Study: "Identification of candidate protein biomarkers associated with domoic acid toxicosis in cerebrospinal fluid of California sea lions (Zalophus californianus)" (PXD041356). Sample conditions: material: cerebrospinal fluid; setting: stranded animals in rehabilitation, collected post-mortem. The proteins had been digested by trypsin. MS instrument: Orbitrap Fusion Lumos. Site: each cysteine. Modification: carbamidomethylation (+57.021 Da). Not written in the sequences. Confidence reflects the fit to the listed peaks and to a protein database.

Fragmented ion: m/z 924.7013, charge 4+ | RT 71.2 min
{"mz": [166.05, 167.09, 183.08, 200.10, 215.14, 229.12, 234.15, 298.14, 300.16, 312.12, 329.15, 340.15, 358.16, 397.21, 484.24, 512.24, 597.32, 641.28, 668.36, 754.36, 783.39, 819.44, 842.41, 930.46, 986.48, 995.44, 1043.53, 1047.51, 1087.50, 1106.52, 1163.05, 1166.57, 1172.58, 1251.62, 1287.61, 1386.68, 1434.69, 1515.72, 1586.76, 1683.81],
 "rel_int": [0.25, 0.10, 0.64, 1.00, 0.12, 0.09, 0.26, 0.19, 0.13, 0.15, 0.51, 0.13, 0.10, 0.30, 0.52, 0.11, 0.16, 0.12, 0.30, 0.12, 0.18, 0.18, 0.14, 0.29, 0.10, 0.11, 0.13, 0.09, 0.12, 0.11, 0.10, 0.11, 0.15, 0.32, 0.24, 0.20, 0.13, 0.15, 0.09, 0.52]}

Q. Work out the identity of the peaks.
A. b2-NH3 = 183.08 | b2 = 200.10 | int LD = 229.12 | y2 = 234.15 | int PAE = 298.14 | int LDA = 300.16 | b3-NH3 = 312.12 | b3 = 329.15 | int ELD-H2O = 340.15 | int ELD = 358.16 | y3 = 397.21 | y4 = 484.24 | int PAEVD = 512.24 | y5 = 597.32 | int PAEVDE = 641.28 | y6 = 668.36 | y7 = 783.39 | y15^2 = 842.41 | y8 = 930.46 | y9 = 1043.53 | y10 = 1172.58 | y23^2 = 1251.62 | y11 = 1287.61 | y12 = 1386.68 | y13 = 1515.72 | y14 = 1586.76 | y15 = 1683.81

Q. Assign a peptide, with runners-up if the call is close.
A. AQELDALDNSHPIEVSVGHPAEVDEIFDAISYSK
Match confidence: 99%

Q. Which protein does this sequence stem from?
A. Aminopeptidase (NPEPPS, A0A6J2FMY4), residues 419 to 452.

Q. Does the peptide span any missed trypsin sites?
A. Zero.

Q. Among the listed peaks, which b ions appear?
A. b2 and b3.

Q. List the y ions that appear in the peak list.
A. y2, y3, y4, y5, y6, y7, y8, y9, y10, y11, y12, y13, y14, y15 and y23.